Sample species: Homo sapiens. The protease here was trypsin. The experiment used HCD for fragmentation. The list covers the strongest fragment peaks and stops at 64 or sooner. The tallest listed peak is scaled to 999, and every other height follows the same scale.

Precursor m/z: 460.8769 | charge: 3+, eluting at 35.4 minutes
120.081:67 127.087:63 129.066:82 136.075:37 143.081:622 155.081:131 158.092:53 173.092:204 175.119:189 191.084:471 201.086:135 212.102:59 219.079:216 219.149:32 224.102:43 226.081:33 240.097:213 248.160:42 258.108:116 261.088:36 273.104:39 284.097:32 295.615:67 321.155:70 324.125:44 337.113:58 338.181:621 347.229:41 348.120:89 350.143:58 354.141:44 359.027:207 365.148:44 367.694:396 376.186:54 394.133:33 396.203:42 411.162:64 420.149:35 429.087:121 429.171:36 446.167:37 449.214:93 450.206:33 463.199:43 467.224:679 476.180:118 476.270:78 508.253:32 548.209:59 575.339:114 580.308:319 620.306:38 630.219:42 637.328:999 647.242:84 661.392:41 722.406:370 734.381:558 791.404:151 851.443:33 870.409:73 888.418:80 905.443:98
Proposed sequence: SMEQNGPGLEYR
Assignment confidence: near certain, 99%
Calculated monoisotopic mass: 1379.6140 Da | Bonds covered: 10 of 11 | Source protein: Neural cell adhesion molecule L1-like protein (CHL1, O00533) | Organism: Homo sapiens | Residues whose order the peaks leave open: S1-M2
Ion assignments: internal GP-CO = 127.087 | Imm-Y = 136.075 | internal GP = 155.081 | y1-NH3 = 158.092 | y1 = 175.119 | a2 = 191.084 | internal GPG = 212.102 | b2 = 219.079 | internal EQ-H2O = 240.097 | internal EQ = 258.108 | internal ME = 261.088 | y2-NH3 = 321.155 | y2 = 338.181 | b3 = 348.120 | y6++ = 367.694 | y7++ = 396.203 | internal EQNG = 429.171 | y3-H2O = 449.214 | y3 = 467.224 | b4 = 476.180 | y9-H2O++ = 508.253 | y4 = 580.308 | y5-NH3 = 620.306 | b6-NH3 = 630.219 | y5 = 637.328 | b6 = 647.242 | y6 = 734.381 | y7 = 791.404 | y8-NH3 = 888.418 | y8 = 905.443